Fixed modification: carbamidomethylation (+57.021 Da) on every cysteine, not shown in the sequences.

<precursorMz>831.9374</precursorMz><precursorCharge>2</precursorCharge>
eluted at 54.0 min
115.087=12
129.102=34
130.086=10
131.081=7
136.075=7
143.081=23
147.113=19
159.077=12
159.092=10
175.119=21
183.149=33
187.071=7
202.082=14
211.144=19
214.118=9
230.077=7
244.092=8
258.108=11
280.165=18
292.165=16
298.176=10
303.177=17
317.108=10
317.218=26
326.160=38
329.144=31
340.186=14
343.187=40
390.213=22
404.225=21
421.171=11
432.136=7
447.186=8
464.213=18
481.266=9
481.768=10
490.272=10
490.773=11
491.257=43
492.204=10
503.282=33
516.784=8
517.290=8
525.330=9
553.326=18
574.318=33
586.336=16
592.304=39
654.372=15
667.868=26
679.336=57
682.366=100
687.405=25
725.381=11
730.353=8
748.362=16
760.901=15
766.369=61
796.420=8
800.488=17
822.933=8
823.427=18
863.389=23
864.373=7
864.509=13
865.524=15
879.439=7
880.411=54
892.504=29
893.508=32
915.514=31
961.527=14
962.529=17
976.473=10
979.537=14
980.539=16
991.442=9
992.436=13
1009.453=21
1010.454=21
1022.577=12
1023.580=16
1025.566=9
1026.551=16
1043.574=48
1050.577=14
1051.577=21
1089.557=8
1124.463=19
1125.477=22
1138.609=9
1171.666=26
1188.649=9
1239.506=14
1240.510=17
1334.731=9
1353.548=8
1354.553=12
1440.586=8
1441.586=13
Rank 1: AAADYKQDILAGEGIK
Confidence: 0.99
Mods: none
Formula: C73H119N19O25
Monoisotopic mass: 1661.8625 Da
Bonds covered: 13 of 15
Source protein: Peptidyl-prolyl cis-trans isomerase (PBR_0550, D8DZT5)
Protein positions: 150-165
Order not shown by the fragments: G12-E13, G14-I15
Fragment annotation: y1 147.113, y3 317.218, y5 503.282, y6 574.318, y7 687.405, y8 800.488, y9 915.514, y10 1043.574, y11 1171.666, y11^2 586.336, y12 1334.731, y12^2 667.868, y13^2 725.381, y14^2 760.901, y15^2 796.420, b2 143.081, b3 214.118, b4 329.144, b5 492.204, b7 748.362, b8 863.389, b9 976.473, b10 1089.557, y1-H2O 129.102, y1-NH3 130.086, y10-H2O 1025.566, y10-NH3 1026.551, b7-H2O 730.353, a2 115.087, a5 464.213, precursor-H2O^2 822.933, precursor-NH3^2 823.427, internal-GEG 244.092, internal-AAD 258.108, internal-AADY 421.171, immonium Y 136.075
Likely co-fragmented peptide: WRPIEPLSASNDDENSSTSTQR [z=3] - y1 175.119, y2 303.177, b2 343.187, y3 404.225, y4 491.257, b4 553.326, y5 592.304, y6 679.336, b5 682.366, y7 766.369, y8 880.411, b7 892.504, b8 979.537, y9 1009.453, b9 1050.577, y11 1239.506, y12 1353.548, y13 1440.586

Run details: Species: Segatella baroniae B14. Sample conditions: strain: B14; material: cells; medium: M2-B. Digestion of the proteins employed trypsin. The instrument was Q Exactive HF, and the fragmentation method was HCD.